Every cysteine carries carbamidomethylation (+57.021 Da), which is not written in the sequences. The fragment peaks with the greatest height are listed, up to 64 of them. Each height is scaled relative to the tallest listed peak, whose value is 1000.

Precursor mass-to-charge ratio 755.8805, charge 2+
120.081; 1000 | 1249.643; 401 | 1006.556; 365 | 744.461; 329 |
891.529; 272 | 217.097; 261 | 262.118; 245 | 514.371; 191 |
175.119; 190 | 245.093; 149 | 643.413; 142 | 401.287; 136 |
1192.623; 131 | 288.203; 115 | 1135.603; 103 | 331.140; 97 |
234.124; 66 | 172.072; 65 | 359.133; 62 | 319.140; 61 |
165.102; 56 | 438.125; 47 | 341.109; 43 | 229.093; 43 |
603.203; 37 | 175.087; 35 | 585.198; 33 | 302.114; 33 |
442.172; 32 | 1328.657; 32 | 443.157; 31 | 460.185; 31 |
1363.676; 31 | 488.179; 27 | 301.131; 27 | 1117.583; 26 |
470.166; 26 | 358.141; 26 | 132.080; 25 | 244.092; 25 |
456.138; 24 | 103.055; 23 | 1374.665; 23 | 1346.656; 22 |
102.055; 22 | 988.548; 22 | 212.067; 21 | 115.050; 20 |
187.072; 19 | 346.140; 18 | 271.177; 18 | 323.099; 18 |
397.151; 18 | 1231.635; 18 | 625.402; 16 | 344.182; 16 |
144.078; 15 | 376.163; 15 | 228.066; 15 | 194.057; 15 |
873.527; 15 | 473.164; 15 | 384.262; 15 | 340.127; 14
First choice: FNGGEDFTELLLR (confidence 99%)
Chemical formula: C68H103N17O22
Monoisotopic mass: 1509.7464 Da
Precursor error: +0.1 ppm
Intensity explained: 82%
Bond coverage: 12 of 12
From protein: Chaperone DnaK (H312_03534, A0A059EWH9)
Protein positions: 257-269
Stretches of unproven order: none
Peak identities: 102.055 imm. E, 115.050 int(GG), 120.081 imm. F, 144.078 int(NG-CO), 172.072 int(NG), 175.119 y1, 187.072 int(GE), 229.093 int(NGG), 234.124 a2, 244.092 int(GGE), 245.093 b2-NH3, 262.118 b2, 271.177 y2-NH3, 288.203 y2, 301.131 b3-H2O, 302.114 b3-NH3, 319.140 b3, 344.182 int(TEL), 359.133 b4-NH3, 376.163 b4, 384.262 y3-NH3, 401.287 y3, 488.179 b5-NH3, 514.371 y4, 603.203 b6-NH3, 625.402 y5-H2O, 643.413 y5, 744.461 y6, 873.527 y7-H2O, 891.529 y7, 988.548 y8-H2O, 1006.556 y8, 1117.583 y9-H2O, 1135.603 y9, 1192.623 y10, 1231.635 y11-H2O, 1249.643 y11, 1346.656 y12-NH3, 1363.676 y12

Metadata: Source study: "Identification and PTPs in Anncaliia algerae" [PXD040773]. The sample was obtained from Anncaliia algerae. Experimental condition: material: purified polar tubes from germinated spores; extract: sequential extract: 2.5% SDS, then 2.5% SDS with 100 mM DTT. The digest was prepared with trypsin. Precursors were fragmented using HCD; instrument: Q Exactive HF.